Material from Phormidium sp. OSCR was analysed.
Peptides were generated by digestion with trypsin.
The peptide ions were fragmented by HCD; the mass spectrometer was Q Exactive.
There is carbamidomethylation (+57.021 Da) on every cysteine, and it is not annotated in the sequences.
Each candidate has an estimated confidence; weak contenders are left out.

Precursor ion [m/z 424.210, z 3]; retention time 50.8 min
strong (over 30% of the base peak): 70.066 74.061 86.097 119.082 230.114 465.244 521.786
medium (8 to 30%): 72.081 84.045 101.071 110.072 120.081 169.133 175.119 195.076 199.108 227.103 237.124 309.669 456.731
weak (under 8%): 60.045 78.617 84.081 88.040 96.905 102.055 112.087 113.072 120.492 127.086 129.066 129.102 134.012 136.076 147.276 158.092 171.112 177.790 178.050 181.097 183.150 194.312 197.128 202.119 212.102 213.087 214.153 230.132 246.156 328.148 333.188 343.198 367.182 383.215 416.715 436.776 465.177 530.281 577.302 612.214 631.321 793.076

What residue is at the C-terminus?
Arginine (R).

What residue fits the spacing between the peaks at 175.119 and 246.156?
The gap comes to 71.037. The residue that fits is alanine (A), residue mass 71.037.

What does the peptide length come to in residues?
11 amino acid residues.

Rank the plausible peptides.
TPEPSQTFHAR (very strong, 99%)

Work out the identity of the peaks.
Imm-S = 60.045; Imm-P = 70.066; a1 = 74.061; Imm-E-H2O = 84.045; Imm-Q = 101.071; Imm-E = 102.055; Imm-H = 110.072; Imm-R-NH3 = 112.087; Imm-F = 120.081; y1-NH3 = 158.092; a2 = 171.112; y1 = 175.119; b2-H2O = 181.097; b2 = 199.108; y2 = 246.156; b3 = 328.148; y3 = 383.215; y4 = 530.281